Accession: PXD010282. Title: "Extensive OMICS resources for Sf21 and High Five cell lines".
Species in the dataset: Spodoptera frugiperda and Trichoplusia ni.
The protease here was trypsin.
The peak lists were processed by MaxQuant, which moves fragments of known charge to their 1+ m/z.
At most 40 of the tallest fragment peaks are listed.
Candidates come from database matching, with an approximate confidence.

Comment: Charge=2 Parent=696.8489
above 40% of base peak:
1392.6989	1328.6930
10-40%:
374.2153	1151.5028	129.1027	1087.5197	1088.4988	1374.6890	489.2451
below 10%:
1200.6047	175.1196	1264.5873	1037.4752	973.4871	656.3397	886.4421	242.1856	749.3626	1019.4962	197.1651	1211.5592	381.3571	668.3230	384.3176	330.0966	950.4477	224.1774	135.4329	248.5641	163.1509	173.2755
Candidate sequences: {"KINSSNM[Oxidation]LN[Deamidated]QAR": "99%"}
Modified residues: oxidation on M7 and deamidation on N9 | Formula: C55H97N19O21S | Share of listed intensity explained: 65% | Cleavages seen: 8 of 11 | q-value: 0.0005 | Protein: V-type proton ATPase subunit E (LOC113499397, A0A7E5W4T6) | Position in protein: 69-80 | Organism: Trichoplusia ni | Neutral mass: 1391.683 Da | Residues the ladder does not order: S5-N6, M7-L8, Q10-A11
Fragment assignments:
- 175.1196: y1
- 374.2153: y3
- 489.2451: y4
- 749.3626: y6
- 950.4477: y8
- 1037.4752: y9
- 1151.5028: y10
- 1264.5873: y11
- 242.1856: b2
- 1019.4962: b9
- 1087.5197: y10-CH4SO
- 1200.6047: y11-CH4SO
- 224.1774: b2-H2O
- 886.4421: b8-H2O
- 1392.6989: precursor